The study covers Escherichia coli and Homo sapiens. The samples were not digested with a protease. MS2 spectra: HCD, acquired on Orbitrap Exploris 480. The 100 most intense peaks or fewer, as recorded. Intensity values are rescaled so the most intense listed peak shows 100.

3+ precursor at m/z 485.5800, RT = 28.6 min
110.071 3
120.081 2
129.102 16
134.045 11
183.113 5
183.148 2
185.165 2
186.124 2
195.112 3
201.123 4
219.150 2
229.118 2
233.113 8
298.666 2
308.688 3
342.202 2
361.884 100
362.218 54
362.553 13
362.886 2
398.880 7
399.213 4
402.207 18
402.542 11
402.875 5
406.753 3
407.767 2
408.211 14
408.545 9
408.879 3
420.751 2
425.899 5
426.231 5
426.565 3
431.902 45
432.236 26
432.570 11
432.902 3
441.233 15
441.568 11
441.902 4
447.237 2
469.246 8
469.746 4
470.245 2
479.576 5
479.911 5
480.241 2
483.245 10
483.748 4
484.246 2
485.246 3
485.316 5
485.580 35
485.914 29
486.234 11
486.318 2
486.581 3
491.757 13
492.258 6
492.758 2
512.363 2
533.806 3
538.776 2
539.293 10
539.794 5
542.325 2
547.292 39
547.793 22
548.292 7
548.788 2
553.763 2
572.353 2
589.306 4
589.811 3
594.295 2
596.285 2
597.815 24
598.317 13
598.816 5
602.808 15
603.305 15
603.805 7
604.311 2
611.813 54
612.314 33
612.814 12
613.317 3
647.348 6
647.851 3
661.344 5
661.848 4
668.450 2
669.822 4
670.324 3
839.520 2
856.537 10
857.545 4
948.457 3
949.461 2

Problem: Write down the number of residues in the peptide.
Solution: A total of 12 residues.

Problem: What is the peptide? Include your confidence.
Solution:
#1 VFRGRMSMKEVD | 0.99

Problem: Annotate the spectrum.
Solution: 120.081 is immonium F, 134.045 is y1, 219.150 is a2, 233.113 is y2, 308.688 is b5(2+), 479.576 is parent-18(3+), 479.911 is parent-18(3+) M+1, 480.241 is parent-18(3+) M+2, 483.245 is b8(2+), 483.748 is b8(2+) M+1, 484.246 is b8(2+) M+2, 485.580 is parent(3+), 485.914 is parent(3+) M+1, 538.776 is b9-17(2+), 547.292 is b9(2+), 547.793 is b9(2+) M+1, 548.292 is b9(2+) M+2, 548.788 is b9(2+) M+3, 596.285 is y10-17(2+), 602.808 is b10-18(2+), 603.305 is b10-17(2+), 603.805 is b10-17(2+) M+1, 604.311 is b10-17(2+) M+2, 611.813 is b10(2+), 612.314 is b10(2+) M+1, 612.814 is b10(2+) M+2, 613.317 is b10(2+) M+3, 661.344 is b11(2+), 661.848 is b11(2+) M+1, 669.822 is y11-17(2+), 670.324 is y11-17(2+) M+1, 948.457 is b8-17, 949.461 is b8-17 M+1